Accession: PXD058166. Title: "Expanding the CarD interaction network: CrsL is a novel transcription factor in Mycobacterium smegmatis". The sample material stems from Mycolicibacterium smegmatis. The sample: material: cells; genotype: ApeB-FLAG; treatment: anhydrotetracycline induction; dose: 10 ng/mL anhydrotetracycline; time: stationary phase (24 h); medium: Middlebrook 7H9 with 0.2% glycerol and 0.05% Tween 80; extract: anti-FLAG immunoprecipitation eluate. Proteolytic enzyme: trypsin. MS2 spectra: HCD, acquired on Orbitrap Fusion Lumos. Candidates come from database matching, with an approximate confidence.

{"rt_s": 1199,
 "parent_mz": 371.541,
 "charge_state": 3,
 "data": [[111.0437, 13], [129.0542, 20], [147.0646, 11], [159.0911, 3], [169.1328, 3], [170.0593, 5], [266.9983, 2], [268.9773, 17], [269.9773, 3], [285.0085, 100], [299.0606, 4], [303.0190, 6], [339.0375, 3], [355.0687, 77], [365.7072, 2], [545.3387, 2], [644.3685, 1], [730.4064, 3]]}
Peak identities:
730.4064 y(7)+
365.7072 y(7)++
159.0911 W immonium
Hits:
#1 WPVPGTKAEK | low
Precursor neutral mass: 1111.601 Da